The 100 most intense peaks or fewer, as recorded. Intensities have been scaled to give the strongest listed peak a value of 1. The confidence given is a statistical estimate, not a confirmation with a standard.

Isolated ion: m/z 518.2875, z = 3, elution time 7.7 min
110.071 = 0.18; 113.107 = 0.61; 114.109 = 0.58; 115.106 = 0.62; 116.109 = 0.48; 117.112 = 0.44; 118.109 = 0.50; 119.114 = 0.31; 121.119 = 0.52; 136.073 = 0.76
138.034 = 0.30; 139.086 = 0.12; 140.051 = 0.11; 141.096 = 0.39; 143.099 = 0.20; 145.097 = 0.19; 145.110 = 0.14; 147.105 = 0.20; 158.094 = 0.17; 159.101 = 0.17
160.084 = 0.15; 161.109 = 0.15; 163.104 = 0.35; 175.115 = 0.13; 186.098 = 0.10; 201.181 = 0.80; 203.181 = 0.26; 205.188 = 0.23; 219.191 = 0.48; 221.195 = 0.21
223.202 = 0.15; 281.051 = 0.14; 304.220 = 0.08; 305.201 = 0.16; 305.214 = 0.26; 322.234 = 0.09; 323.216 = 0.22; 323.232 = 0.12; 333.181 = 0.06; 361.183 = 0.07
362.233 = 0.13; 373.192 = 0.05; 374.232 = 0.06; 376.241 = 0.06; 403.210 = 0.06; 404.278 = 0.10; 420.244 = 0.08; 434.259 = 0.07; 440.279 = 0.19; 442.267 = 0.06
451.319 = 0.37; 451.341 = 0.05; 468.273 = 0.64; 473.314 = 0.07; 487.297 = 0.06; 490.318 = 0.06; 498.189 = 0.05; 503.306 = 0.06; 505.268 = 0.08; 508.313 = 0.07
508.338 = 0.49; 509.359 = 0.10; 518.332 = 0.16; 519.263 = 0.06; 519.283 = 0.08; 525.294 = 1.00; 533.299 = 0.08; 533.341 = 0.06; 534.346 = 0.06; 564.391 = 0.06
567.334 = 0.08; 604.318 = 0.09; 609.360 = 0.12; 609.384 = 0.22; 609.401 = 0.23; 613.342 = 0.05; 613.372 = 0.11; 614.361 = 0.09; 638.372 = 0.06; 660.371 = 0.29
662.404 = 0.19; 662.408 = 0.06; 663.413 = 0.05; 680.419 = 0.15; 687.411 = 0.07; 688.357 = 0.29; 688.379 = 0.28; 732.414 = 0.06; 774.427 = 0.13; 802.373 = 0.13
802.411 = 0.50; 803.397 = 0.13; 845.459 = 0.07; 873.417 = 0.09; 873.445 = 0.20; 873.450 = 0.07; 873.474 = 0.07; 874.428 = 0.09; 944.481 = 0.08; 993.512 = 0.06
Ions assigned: reporter 113.107, reporter 114.109, reporter 115.106, reporter 116.109, reporter 117.112, reporter 118.109, reporter 119.114, reporter 121.119, immonium Y 136.073, y3++ 305.201, whole tag 305.214, y5++ 376.241, a1+ 440.279, y1+ 451.319, b1+ 468.273, y2+ 508.338, b2+ 525.294, y3+ 609.384, a3+ 660.371, y4-H2O+ 662.408, y4-H2O+ iso1 663.413, y4+ 680.419, b3+ 688.357, b4+ 802.411, b5+ 873.445, b6+ 944.481
Leading candidate: [+304.2054]-YGYNAATGK[+304.2054] (0.99)
Mods: an iTRAQ 8-plex tag on the N-terminus and an iTRAQ 8-plex tag on K9
Explained intensity: 50%
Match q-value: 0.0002
Residues whose order the peaks leave open: none

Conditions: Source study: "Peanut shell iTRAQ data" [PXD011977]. The sample derives from Arachis hypogaea. Sample conditions: run type: fraction series; material: shell; extract: high-pH reversed-phase peptide fraction; itraq channels: mixed treatment conditions. The proteins had been digested by trypsin. Measured on TripleTOF 5600.